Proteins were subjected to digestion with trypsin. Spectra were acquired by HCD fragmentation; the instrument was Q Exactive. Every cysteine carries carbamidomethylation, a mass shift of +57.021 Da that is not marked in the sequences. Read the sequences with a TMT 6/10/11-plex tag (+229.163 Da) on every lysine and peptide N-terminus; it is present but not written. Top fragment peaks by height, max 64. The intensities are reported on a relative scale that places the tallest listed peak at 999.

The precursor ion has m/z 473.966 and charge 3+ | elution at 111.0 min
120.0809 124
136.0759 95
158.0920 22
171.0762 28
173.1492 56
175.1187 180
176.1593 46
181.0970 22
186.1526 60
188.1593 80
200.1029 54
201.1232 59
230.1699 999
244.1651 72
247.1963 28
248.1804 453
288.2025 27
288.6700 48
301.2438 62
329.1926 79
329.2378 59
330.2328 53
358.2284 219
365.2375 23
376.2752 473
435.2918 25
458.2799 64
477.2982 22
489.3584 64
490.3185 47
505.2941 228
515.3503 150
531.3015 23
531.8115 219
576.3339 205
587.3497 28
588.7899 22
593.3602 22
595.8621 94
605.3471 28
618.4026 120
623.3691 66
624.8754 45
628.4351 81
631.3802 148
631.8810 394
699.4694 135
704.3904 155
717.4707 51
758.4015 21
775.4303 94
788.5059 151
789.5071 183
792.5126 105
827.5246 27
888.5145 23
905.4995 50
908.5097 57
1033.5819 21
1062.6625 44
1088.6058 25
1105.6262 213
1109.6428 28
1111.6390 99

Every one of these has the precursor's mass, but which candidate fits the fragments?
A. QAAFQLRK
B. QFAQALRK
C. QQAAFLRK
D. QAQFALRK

Option B, QFAQALRK. The b and y ions that match come to 5 for A, 8 for B, 5 for C and 6 for D.

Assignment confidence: confident
Peak assignments: imm F 120.0809; intact tag 230.1699; a1 330.2328; b1 358.2284; y1 376.2752; a2 477.2982; b2 505.2941; y2-NH3 515.3503; b3 576.3339; y3-NH3 628.4351; y4-NH3 699.4694; b4 704.3904; b5-NH3 758.4015; b5 775.4303; y5-NH3 827.5246; b6 888.5145; y7 1062.6625